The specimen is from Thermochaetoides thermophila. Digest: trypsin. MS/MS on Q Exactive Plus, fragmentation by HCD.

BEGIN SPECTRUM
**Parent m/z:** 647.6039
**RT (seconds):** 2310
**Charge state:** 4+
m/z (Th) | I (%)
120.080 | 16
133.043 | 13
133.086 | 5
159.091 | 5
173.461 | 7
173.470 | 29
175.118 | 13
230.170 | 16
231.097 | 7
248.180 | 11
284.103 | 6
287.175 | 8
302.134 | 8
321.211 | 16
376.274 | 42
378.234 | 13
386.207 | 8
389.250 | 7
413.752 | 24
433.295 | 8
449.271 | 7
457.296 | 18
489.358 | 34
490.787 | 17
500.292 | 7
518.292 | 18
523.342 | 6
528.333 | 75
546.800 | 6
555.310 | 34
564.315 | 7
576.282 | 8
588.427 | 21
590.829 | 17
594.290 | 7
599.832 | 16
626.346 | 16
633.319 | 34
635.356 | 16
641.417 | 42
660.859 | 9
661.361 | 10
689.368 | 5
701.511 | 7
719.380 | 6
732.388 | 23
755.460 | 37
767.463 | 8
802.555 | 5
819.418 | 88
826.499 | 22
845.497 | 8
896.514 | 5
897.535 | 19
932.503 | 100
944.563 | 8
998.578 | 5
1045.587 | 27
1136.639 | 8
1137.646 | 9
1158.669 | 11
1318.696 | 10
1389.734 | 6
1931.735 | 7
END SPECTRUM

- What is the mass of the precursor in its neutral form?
  Neutral mass: 2586.386 Da; formula: (m/z − 1.00728) × 4.

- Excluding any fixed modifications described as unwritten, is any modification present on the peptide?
  Yes, it is modified: a TMT 6/10/11-plex tag on the N-terminus and carbamidomethylation on C12.

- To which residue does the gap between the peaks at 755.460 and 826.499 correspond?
  A difference of 71.039 is observed; it matches alanine (A), residue mass 71.037.

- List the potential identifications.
  [+229.1629]-INAINAATEAAC[+57.0215]LILSVDETIR
Estimated confidence: 99%

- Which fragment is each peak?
  y1+ = 175.12, y3+ = 389.25, y4+ = 518.29, y5+ = 633.32, y6+ = 732.39, y7+ = 819.42, y8+ = 932.50, y9+ = 1045.59, y10+ = 1158.67, y11+ = 1318.70, y12+ = 1389.73, b2+ = 457.30, b3+ = 528.33, b4+ = 641.42, b5+ = 755.46, b6+ = 826.50, b7+ = 897.54, b8+ = 998.58, int. TE = 231.10, int. ATE = 302.13, int. C[+57.0215]LIL = 500.29, Imm-C(cam) = 133.04, cleaved tag = 230.17